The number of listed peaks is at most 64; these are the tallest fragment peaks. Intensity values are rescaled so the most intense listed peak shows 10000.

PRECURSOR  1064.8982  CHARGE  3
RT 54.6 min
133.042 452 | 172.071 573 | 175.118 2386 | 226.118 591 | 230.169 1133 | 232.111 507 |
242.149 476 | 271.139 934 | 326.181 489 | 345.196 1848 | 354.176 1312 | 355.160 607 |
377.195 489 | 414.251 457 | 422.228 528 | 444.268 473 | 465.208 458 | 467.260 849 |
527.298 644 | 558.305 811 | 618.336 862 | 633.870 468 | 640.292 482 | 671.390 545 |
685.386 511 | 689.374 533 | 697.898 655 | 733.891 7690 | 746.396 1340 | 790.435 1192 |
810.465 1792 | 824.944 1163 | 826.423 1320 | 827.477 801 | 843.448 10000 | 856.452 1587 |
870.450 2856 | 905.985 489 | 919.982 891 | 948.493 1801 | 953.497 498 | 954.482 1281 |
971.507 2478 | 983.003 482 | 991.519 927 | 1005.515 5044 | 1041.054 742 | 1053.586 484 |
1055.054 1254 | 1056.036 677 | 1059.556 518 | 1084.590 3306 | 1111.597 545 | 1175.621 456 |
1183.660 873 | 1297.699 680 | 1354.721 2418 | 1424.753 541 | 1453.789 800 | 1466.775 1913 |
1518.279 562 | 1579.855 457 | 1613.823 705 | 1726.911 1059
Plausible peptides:
* (tmt)-DVNLRPEQLGDIC(cam)VGNVLQPGAGAIMAR [high]
Elemental formula: C133[13C]4H231N40[15N]O42S2
Explained intensity: 86%
Taxon: Homo sapiens
Precursor neutral mass: 3191.673 Da
Peak identities: y9 = 843.45, b11²⁺ = 733.89, b16²⁺ = 1005.52, y11 = 1084.59, b13²⁺ = 870.45, y10 = 971.51, y14 = 1354.72, y1 = 175.12, b11 = 1466.78, b1 = 345.20, b15²⁺ = 948.49, b5-NH3 = 810.47, y8 = 746.40, y9-NH3 = 826.42, QPGA internal = 354.18, y10-NH3 = 954.48, b17²⁺ = 1055.05, b12²⁺ = 790.44, whole tag = 230.17, y17 = 1726.91, VGN internal = 271.14, b14²⁺ = 919.98, y12 = 1183.66, y6 = 618.34, PGAGAI internal = 467.26, b3 = 558.31, y15 = 1453.79, y16 = 1613.82, y13 = 1297.70, b7²⁺ = 527.30, PEQ internal = 355.16, QP internal = 226.12, GN internal = 172.07, b4 = 671.39, b18²⁺ = 1111.60, y27²⁺ = 1424.75, y7 = 689.37, y9²⁺ = 422.23, y3 = 377.20, b7 = 1053.59, PEQLGD internal = 640.29, QL internal = 242.15, b2 = 444.27, b5²⁺ = 414.25, b12 = 1579.86, b19²⁺ = 1175.62, immonium C(cam) = 133.04

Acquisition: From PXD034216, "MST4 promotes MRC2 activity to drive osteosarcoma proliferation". The origin of the sample is Homo sapiens. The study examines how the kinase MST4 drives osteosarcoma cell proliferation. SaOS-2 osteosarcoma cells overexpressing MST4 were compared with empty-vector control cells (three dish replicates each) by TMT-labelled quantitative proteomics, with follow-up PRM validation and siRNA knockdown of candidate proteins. Conditions of this sample: strain: SaOS-2; material: osteosarcoma cells; tmt mix: MST4 overexpression and empty vector control, three replicates each. Proteins were digested with trypsin. Spectra were recorded on Orbitrap Fusion using HCD fragmentation.